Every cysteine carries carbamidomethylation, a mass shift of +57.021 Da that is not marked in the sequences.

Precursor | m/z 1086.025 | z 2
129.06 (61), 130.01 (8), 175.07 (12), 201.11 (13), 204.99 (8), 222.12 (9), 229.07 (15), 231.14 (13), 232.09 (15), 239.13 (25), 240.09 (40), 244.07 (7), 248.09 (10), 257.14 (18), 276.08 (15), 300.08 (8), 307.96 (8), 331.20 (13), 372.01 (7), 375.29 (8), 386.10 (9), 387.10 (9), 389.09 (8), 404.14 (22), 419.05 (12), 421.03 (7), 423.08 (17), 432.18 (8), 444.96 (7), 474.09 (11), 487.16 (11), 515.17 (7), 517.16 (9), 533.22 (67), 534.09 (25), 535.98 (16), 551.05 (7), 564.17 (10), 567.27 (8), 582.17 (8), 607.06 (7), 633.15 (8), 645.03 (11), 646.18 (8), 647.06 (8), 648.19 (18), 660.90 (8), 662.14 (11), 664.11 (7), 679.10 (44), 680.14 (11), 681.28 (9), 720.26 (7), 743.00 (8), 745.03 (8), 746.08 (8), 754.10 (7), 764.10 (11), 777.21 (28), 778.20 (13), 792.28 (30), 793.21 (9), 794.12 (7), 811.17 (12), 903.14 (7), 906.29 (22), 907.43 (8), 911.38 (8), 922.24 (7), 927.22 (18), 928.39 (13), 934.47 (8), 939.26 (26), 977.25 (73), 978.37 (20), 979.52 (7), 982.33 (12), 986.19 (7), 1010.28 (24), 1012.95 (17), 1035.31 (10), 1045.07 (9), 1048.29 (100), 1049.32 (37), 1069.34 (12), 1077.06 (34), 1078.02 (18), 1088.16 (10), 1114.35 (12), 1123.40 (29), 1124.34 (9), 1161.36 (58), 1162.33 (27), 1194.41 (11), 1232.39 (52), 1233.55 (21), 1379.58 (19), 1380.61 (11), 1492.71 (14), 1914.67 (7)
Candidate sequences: {"KQFCDLFALAAEEDTTVGR": 0.99}
Monoisotopic mass: 2170.0365 Da
Intensity explained: 66%
Cleavages seen: 17 of 18
From protein: Integrator complex subunit 3 (IntS3, Q7PLS8)
Residues the ladder does not order: K1-Q2
Assigned peaks: [(175.07, "y(1)"), (232.09, "y(2)"), (331.20, "y(3)"), (432.18, "y(4)"), (533.22, "y(5)"), (648.19, "y(6)"), (777.21, "y(7)"), (906.29, "y(8)"), (977.25, "y(9)"), (1048.29, "y(10)"), (1161.36, "y(11)"), (1232.39, "y(12)"), (1379.58, "y(13)"), (1492.71, "y(14)"), (1914.67, "y(17)"), (257.14, "b(2)"), (404.14, "b(3)"), (564.17, "b(4)"), (679.10, "b(5)"), (792.28, "b(6)"), (939.26, "b(7)"), (1010.28, "b(8)"), (1123.40, "b(9)"), (1194.41, "b(10)"), (633.15, "b(11)²⁺"), (515.17, "y(5)-H2O"), (1012.95, "y(18)-H2O²⁺"), (239.13, "b(2)-H2O"), (240.09, "b(2)-NH3"), (386.10, "b(3)-H2O"), (662.14, "b(5)-NH3"), (922.24, "b(7)-NH3"), (229.07, "a(2)"), (911.38, "a(7)"), (982.33, "a(8)"), (1077.06, "parent-H2O²⁺"), (534.09, "y(5) iso1"), (680.14, "b(5) iso1"), (778.20, "y(7) iso1"), (793.21, "b(6) iso1"), (907.43, "y(8) iso1"), (978.37, "y(9) iso1"), (1049.32, "y(10) iso1"), (1124.34, "b(9) iso1"), (1162.33, "y(11) iso1"), (1233.55, "y(12) iso1"), (1380.61, "y(13) iso1")]

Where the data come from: Species in the dataset: Drosophila melanogaster and Homo sapiens. Experimental condition: strain: S2. The proteins were cleaved with trypsin. Measurements were performed with Orbitrap Fusion as the instrument. Expect fragment mass errors of up to 0.5 m/z.